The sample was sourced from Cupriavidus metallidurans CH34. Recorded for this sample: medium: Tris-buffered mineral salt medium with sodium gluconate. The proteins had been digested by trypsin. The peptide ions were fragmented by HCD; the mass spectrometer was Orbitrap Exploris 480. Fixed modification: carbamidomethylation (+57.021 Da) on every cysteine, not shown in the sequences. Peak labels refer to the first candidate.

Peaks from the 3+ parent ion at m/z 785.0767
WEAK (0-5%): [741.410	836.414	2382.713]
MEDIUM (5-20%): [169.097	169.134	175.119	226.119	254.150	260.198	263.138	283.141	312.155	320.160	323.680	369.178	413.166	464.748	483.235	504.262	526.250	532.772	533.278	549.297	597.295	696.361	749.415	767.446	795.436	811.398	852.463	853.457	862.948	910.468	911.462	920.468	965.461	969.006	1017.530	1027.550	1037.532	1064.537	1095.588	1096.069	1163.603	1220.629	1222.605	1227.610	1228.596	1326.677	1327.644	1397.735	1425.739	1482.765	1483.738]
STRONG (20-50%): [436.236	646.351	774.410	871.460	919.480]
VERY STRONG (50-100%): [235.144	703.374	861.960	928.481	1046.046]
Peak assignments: 175.119 y1+, 549.297 y5+, 646.351 y6+, 323.680 y6++, 703.374 y7+, 774.410 y8+, 871.460 y9+, 436.236 y9++, 928.481 y10+, 464.748 y10++, 1027.550 y11+, 861.960 y17++, 919.480 y18++, 969.006 y19++, 1017.530 y20++, 1046.046 y21++, 1095.588 y22++, 263.138 b2+, 320.160 b3+, 1227.610 b11+, 1326.677 b12+, 1425.739 b13+, 1482.765 b14+, 853.457 y9-H2O+, 910.468 y10-H2O+, 911.462 y10-NH3+, 1037.532 y21-NH3++, 235.144 a2+, 1397.735 a13+, 169.097 int. PA, 226.119 int. GPA, 254.150 int. VGP, 283.141 int. GPAG, 312.155 int. PVD, 369.178 int. GPVD, 597.295 int. PVRDE
Peptide: YVGPVDPVRDEVVGPAGPTTATR
Confidence: 0.99
Modifications: none
Precursor error: +0.4 ppm
Bond coverage: 15 of 22
From protein: Fumarate hydratase class I (fumA, Q1LL24)
Residues: 389-411